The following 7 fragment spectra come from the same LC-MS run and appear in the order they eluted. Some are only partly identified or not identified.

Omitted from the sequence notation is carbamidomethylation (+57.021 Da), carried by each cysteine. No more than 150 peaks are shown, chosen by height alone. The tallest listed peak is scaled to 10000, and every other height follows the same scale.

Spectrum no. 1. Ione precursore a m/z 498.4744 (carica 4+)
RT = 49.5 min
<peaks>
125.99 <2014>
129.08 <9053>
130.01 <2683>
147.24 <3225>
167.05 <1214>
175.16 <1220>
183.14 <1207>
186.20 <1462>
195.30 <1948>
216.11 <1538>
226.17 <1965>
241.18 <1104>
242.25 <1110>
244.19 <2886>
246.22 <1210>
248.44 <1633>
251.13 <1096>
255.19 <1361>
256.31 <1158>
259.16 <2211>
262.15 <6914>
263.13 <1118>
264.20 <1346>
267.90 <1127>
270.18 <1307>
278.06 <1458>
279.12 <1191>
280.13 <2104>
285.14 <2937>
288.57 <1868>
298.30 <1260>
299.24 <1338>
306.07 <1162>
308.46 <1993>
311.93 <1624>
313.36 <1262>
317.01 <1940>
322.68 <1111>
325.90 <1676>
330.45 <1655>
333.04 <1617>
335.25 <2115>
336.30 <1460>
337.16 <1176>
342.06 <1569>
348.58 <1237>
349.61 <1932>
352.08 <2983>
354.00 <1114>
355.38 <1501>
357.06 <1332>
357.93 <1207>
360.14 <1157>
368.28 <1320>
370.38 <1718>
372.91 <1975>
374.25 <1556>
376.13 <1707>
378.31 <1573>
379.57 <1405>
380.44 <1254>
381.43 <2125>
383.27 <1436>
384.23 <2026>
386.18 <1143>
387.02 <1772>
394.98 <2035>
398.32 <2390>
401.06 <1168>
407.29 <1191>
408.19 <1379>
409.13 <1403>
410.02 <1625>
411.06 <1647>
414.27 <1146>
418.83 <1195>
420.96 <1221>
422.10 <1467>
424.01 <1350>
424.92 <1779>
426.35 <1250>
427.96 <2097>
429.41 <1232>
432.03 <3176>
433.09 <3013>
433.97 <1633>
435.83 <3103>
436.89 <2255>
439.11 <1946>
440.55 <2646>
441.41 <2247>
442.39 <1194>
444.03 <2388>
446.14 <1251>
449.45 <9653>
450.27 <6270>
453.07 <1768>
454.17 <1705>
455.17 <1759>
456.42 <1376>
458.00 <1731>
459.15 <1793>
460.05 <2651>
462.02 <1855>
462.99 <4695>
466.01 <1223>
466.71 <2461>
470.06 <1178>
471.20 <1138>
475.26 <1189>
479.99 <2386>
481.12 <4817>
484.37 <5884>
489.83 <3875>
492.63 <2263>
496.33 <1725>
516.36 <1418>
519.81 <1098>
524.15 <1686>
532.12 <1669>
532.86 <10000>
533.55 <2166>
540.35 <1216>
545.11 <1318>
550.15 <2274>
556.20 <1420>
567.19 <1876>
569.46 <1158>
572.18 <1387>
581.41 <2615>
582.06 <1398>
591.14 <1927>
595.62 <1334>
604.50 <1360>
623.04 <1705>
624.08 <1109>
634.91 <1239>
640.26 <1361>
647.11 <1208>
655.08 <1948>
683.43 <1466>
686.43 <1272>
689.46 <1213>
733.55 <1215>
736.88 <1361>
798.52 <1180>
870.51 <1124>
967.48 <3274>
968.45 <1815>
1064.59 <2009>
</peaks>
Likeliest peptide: SKTS[Phospho]AQM[Oxidation]PPPHENIDDK (confidence 0.60) or SKT[Phospho]SAQM[Oxidation]PPPHENIDDK (confidence 0.30) or S[Phospho]KTSAQM[Oxidation]PPPHENIDDK (confidence 0.05)
Species: Saccharomyces cerevisiae
Fragment assignments (first sequence): y1-H2O 129.08 | y1 147.24 | b2 216.11 | y2 262.15 | y7++ 435.83 | y8++ 484.37 | y9++ 532.86 | b6 683.43 | y7 870.51 | y8 967.48 | y8 M+1 968.45 | y9 1064.59

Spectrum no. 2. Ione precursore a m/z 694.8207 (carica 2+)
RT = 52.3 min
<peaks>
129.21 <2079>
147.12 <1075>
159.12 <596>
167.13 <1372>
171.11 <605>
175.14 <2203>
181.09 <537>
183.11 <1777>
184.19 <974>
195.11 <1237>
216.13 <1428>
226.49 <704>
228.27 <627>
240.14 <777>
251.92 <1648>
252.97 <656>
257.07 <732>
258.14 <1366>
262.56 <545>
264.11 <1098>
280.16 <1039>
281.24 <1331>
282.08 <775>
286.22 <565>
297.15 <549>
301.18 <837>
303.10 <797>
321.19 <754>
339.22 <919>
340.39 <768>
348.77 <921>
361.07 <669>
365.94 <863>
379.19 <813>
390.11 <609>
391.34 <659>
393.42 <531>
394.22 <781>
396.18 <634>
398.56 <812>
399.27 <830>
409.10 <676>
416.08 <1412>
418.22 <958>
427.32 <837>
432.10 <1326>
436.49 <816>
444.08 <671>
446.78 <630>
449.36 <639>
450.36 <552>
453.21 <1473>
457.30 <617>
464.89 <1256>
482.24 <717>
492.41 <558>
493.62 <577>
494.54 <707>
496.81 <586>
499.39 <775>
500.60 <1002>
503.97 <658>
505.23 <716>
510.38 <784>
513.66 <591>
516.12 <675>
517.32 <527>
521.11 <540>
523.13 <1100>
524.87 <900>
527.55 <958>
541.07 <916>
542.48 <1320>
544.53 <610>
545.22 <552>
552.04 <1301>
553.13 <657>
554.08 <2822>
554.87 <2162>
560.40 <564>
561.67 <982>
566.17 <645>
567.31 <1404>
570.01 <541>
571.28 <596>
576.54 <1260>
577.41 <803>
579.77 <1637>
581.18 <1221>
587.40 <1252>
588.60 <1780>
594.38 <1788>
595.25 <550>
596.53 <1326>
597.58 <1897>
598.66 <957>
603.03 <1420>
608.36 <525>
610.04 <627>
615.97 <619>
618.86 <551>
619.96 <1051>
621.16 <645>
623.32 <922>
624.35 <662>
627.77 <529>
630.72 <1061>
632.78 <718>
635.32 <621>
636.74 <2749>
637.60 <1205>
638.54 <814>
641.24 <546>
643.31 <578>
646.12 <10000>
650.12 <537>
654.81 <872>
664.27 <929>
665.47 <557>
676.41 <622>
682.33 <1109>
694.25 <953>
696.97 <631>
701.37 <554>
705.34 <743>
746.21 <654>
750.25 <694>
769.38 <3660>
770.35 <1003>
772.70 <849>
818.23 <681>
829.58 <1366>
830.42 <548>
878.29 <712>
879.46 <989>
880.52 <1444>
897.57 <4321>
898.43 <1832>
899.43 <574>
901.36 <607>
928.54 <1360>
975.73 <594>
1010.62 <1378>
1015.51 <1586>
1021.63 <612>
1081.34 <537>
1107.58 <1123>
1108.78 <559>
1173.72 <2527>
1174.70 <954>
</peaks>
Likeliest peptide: NS[Phospho]PIQSTKYDR (confidence 0.99)
Chemical formula: C55H90N17O23P; Species: Saccharomyces cerevisiae
Fragment assignments: y1 175.14 | b2-H2O 264.11 | b2 282.08 | b3-H2O 361.07 | b3 379.19 | b4-H3PO4 394.22 | y3 453.21 | y4 581.18 | precursor-H3PO4++ 646.12 | y5 682.33 | y6 769.38 | y6 M+1 770.35 | y7-H2O 879.46 | y7 897.57 | y7 M+1 898.43 | y8 1010.62 | y9 1107.58 | y9 M+1 1108.78

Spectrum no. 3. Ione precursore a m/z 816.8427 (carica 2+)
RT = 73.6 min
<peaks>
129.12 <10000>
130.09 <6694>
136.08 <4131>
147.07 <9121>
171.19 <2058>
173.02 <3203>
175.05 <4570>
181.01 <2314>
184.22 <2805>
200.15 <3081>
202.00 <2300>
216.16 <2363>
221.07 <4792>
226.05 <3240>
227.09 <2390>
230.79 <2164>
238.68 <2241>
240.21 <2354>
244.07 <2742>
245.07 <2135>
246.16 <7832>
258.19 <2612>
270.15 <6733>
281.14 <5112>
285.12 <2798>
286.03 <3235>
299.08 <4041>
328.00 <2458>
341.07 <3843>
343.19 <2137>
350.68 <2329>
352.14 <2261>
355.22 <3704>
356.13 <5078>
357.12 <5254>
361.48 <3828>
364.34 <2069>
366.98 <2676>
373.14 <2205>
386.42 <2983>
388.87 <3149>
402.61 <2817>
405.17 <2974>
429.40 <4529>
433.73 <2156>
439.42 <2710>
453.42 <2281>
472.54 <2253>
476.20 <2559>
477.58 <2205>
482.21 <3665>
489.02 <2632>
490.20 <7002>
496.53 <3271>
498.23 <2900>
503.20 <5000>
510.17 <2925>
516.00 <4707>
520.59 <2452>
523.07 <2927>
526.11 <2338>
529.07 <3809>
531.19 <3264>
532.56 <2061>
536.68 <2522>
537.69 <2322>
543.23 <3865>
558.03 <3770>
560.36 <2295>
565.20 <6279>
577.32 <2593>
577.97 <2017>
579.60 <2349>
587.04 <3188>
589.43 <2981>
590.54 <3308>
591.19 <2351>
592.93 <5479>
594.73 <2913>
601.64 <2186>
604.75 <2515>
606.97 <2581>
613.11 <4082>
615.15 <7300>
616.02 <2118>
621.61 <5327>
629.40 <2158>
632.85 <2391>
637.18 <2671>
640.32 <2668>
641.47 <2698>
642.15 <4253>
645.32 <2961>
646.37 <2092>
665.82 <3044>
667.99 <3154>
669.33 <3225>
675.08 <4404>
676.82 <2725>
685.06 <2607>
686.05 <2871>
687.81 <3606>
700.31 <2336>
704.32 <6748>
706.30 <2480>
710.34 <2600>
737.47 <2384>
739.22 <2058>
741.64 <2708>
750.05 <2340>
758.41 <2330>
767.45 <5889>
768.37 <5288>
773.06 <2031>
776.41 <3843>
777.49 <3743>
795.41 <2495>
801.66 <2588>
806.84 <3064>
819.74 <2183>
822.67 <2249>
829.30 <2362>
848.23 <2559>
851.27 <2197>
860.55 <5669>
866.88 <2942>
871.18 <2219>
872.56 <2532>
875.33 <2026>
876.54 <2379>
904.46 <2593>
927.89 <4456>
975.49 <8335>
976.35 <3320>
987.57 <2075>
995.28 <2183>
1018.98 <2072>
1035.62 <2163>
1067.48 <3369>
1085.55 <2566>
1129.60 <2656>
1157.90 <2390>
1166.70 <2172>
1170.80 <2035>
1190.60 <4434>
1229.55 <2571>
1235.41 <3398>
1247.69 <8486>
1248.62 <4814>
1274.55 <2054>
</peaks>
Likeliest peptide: SSIGSQDSS[Phospho]DVEDVK (confidence 0.50) or SSIGSQDS[Phospho]SDVEDVK (confidence 0.45)
Species: Saccharomyces cerevisiae
Fragment assignments (first sequence): y1-H2O 129.12 | y1 or a2 147.07 | b2 175.05 | y2 246.16 | b3-H2O 270.15 | y3-H2O 343.19 | y4 490.20 | b6-NH3 543.23 | b6 560.36 | y5 589.43 | y6 704.32 | y7 871.18 | y9-H3PO4 975.49 | y9-H3PO4 M+1 976.35

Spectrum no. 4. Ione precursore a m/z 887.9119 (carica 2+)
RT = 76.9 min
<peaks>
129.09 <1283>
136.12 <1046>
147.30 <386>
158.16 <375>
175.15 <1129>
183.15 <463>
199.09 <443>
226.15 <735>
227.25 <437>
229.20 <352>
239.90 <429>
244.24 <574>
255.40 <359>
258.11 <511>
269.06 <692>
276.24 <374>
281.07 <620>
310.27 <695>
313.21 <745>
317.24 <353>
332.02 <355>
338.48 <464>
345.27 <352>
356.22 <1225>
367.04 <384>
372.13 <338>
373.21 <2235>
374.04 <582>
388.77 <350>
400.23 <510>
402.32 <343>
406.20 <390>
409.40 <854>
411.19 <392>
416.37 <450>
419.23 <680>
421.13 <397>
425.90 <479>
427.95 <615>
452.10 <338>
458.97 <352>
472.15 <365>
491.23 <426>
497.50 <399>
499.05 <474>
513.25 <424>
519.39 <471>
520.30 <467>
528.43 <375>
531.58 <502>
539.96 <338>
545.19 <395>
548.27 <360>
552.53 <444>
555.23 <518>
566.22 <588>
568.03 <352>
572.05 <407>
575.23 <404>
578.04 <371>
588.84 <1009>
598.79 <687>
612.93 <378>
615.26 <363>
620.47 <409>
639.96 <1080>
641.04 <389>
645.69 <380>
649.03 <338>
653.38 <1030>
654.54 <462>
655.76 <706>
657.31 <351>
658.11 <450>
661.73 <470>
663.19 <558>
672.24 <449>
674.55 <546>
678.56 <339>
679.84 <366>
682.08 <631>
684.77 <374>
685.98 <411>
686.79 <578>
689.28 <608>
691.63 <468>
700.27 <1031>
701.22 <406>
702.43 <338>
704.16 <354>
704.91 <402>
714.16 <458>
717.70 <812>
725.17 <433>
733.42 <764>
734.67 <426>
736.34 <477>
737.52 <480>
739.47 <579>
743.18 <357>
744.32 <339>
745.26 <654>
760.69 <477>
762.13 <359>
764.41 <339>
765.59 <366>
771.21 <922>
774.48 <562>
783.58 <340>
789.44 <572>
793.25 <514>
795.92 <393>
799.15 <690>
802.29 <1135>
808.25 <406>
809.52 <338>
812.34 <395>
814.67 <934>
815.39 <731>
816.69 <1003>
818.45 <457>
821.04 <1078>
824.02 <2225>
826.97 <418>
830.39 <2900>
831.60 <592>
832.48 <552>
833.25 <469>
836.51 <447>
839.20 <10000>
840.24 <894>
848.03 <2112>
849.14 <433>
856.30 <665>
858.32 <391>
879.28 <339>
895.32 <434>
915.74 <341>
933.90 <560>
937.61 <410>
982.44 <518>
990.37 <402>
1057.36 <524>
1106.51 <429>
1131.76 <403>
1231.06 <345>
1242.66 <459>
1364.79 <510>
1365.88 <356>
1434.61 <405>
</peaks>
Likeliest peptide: RSS[Phospho]SFTETVPTEPTR (confidence 0.50) or RSSSFTET[Phospho]VPTEPTR (confidence 0.15) or RS[Phospho]SSFTETVPTEPTR (confidence 0.15) or RSSS[Phospho]FTETVPTEPTR (confidence 0.05)
Species: Saccharomyces cerevisiae
Fragment assignments (first sequence): a1 129.09 | y1 175.15 | b2-H2O 226.15 | b2 244.24 | y2 276.24 | b3-H3PO4 313.21 | y3-NH3 356.22 | y3 373.21 | y3 M+1 374.04 | b4-H3PO4 400.23 | b3 411.19 | y6 700.27 | y6 M+1 701.22 | y13-H3PO4++ 717.70 | precursor-H3PO4++ 839.20 | b7-NH3 858.32

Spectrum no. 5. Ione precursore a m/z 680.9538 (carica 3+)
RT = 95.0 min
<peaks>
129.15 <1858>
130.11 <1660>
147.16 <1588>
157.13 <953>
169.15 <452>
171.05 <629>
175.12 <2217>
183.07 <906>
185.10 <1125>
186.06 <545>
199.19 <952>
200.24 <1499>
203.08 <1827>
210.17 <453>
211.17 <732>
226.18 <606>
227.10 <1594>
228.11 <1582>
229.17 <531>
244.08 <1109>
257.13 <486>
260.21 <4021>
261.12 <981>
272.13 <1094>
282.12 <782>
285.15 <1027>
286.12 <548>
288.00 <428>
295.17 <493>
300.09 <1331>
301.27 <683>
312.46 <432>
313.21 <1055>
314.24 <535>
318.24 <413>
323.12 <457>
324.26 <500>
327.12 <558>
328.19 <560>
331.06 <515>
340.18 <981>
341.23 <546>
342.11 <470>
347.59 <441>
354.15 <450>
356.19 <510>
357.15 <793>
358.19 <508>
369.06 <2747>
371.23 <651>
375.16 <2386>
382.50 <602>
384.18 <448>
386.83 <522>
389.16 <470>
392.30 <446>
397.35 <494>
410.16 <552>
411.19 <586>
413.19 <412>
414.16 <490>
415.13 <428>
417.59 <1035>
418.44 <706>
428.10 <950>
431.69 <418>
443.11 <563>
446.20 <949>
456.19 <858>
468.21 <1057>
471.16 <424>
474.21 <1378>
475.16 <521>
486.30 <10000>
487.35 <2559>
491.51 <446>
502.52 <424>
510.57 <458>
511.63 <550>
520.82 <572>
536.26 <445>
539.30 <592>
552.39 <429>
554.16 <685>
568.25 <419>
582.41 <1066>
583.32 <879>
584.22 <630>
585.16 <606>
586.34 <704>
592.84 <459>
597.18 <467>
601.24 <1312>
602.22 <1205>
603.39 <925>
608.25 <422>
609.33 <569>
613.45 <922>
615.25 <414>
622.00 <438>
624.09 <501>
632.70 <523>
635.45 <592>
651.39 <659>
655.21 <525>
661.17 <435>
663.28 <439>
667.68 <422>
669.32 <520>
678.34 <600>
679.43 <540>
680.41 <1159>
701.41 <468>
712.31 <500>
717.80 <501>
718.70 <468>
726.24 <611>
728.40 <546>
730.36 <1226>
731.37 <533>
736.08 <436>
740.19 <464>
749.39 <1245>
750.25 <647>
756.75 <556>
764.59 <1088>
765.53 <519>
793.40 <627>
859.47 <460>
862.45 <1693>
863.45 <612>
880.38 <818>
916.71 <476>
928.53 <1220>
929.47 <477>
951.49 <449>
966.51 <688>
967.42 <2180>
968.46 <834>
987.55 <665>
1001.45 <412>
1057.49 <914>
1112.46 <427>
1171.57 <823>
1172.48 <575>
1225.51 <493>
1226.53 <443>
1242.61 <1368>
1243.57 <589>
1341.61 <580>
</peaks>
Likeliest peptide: DSDGVQVANES[Phospho]EEDPELK (confidence 0.99)
Chemical formula: C79H126N21O40P; Species: Saccharomyces cerevisiae
Fragment assignments: y1-H2O 129.15 | y1 147.16 | a2 175.12 | b2-H2O 185.10 | b2 203.08 | y2 260.21 | b3-H2O 300.09 | b4-H2O 357.15 | y3-H2O 371.23 | b4 375.16 | y3 389.16 | a5 446.20 | b5-H2O 456.19 | y4-H2O 468.21 | b5 474.21 | b5 M+1 475.16 | y4 486.30 | y4 M+1 487.35 | y5 601.24 | b7 701.41 | y6 730.36 | y6 M+1 731.37 | y7 859.47 | y15++ 862.45 | y8-H3PO4 928.53 | y8-H3PO4 M+1 929.47 | y9-H3PO4 1057.49 | y10-H3PO4 1171.57 | y10-H3PO4 M+1 1172.48 | y11-H3PO4 1242.61 | y11-H3PO4 M+1 1243.57 | y12-H3PO4 1341.61

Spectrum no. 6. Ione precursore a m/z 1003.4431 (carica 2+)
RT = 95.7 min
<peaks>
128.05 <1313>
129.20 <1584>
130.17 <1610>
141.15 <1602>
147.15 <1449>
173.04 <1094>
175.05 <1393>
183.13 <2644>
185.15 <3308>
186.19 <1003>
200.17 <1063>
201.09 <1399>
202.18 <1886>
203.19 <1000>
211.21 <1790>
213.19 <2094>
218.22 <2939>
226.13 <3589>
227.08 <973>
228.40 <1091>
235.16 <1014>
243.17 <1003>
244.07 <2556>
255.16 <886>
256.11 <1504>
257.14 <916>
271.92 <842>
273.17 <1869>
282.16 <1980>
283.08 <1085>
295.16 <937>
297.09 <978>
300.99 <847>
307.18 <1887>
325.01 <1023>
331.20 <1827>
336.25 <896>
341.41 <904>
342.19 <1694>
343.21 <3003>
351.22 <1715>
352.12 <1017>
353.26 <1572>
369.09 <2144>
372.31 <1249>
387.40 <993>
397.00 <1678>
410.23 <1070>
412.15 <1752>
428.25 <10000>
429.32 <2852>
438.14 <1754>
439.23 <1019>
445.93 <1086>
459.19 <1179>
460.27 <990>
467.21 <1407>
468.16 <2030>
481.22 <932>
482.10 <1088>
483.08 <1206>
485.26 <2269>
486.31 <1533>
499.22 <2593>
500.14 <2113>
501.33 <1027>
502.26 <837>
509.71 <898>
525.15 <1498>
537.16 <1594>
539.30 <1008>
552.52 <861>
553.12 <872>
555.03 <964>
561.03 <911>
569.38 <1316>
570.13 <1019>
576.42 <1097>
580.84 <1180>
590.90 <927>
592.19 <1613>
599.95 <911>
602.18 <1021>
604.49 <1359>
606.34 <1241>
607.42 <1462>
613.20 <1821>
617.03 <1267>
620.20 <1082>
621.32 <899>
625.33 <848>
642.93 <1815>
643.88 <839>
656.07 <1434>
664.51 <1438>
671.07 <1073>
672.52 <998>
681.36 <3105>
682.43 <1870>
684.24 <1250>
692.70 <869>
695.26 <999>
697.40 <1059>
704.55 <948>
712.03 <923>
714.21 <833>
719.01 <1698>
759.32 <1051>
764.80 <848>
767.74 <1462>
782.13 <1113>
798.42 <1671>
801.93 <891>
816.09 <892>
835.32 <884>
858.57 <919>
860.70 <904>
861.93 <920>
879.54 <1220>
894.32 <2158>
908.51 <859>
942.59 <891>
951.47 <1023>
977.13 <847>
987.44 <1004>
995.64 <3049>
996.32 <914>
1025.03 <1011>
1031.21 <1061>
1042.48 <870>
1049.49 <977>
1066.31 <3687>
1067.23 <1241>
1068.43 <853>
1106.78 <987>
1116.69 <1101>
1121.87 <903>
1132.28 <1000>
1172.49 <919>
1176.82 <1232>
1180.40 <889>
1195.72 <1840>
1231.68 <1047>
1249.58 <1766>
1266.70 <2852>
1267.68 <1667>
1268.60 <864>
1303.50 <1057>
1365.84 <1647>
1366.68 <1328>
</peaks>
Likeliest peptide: SSS[Phospho]VSLVAEATSNTNSEDK (confidence 0.60) or S[Phospho]SSVSLVAEATSNTNSEDK (confidence 0.15) or SSSVS[Phospho]LVAEATSNTNSEDK (confidence 0.05) or SS[Phospho]SVSLVAEATSNTNSEDK (confidence 0.05)
Species: Saccharomyces cerevisiae
Fragment assignments (first sequence): y1-H2O 129.20 | y1 or a2 147.15 | b3 342.19 | b4-H3PO4 343.21 | y8 894.32 | y9 995.64 | y10 1066.31 | y10 M+1 1067.23 | y11 1195.72 | y12 1266.70 | y12 M+1 1267.68 | y13 1365.84 | y13 M+1 1366.68

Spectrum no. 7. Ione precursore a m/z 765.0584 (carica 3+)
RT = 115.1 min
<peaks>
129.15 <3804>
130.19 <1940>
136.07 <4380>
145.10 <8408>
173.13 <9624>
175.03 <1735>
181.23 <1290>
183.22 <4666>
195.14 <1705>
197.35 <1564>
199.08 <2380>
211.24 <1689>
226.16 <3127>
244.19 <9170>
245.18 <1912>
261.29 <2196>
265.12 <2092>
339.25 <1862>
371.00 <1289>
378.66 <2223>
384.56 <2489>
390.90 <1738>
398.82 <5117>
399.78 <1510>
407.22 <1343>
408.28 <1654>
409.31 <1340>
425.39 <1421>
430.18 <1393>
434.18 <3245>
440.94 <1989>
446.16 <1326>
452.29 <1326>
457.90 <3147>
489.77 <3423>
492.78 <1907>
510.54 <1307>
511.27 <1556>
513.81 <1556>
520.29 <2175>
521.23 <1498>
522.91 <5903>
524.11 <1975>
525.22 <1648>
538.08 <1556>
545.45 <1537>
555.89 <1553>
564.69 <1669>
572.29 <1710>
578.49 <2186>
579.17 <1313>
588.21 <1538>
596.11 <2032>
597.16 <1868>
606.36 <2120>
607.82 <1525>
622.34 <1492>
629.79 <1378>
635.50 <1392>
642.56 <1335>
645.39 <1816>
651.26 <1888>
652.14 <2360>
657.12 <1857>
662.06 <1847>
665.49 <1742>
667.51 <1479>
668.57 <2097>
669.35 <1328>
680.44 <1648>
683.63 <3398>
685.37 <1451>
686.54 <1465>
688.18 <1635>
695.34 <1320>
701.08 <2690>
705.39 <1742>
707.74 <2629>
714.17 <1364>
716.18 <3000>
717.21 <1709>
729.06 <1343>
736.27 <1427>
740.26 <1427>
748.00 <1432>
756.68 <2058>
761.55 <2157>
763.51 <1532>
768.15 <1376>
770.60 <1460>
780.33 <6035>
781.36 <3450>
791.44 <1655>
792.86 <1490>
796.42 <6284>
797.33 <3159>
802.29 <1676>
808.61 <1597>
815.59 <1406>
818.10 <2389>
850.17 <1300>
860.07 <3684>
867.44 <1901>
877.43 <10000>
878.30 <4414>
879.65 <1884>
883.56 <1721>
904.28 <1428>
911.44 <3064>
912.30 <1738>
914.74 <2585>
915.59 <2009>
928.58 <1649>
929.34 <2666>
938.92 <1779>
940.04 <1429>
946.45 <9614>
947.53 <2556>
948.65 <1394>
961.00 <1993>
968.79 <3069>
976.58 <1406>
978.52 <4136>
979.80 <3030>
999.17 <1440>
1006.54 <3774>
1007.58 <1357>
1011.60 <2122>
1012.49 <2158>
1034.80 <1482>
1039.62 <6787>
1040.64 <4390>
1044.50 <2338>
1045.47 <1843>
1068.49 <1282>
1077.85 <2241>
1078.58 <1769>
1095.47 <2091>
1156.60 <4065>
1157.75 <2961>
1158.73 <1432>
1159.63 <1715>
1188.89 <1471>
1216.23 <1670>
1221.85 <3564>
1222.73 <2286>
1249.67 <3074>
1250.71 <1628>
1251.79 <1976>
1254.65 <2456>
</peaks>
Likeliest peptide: TAAPGRFPLQPLPSPSST[Phospho]FNK (confidence 0.35) or TAAPGRFPLQPLPSPSS[Phospho]TFNK (confidence 0.20) or TAAPGRFPLQPLPSPS[Phospho]STFNK (confidence 0.20) or TAAPGRFPLQPLPS[Phospho]PSSTFNK (confidence 0.20)
Species: Saccharomyces cerevisiae
Fragment assignments (first sequence): y1-H2O 129.15 | a2 145.10 | b2 173.13 | b3-H2O 226.16 | b3 244.19 | y2 261.29 | y3 408.28 | b10++ 520.29 | y9++ 522.91 | b9 911.44 | b9 M+1 912.30 | y9-H3PO4 946.45 | b10 1039.62 | b10 M+1 1040.64 | y9 1044.50 | y9 M+1 1045.47 | b12 1249.67 | b12 M+1 1250.71 | y11 1254.65

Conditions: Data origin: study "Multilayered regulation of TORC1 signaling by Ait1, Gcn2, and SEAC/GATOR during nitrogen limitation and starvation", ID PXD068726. Species sampled: Saccharomyces cerevisiae. Proteins were cut into peptides with trypsin. Instrument = Orbitrap Fusion Lumos. Low-resolution MS/MS; allow 0.5 m/z on fragment masses.